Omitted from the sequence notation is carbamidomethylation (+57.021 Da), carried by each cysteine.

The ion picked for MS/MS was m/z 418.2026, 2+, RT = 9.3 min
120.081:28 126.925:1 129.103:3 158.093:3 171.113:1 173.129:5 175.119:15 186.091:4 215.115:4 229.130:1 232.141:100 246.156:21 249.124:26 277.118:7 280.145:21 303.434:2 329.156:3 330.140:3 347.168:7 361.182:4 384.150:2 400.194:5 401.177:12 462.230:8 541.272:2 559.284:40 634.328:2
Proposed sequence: FEPTDAR [0.99]
Elemental formula: C36H54N10O13
Precursor error: +4.1 ppm
Cleavages seen: 5 of 6
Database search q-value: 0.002
Neutral mass: 834.391 Da
Assigned peaks: immonium F 120.081, y_1-NH3 158.093, y_1 175.119, y_2-NH3 229.130, y_2 246.156, a_2 249.124, b_2 277.118, y_5²⁺ 280.145, y_3 361.182, y_4 462.230, y_5-H2O 541.272, y_5 559.284

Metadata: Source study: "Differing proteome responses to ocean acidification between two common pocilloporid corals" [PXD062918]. organism=Stylophora pistillata. Recorded for this sample: material: whole body tissue; treatment: seawater pCO2 ~940 ppm; time: 62 days; medium: seawater at 28 C; method: Q Exactive HF, label-free. Cleaved with trypsin. Fragment ions were generated by HCD.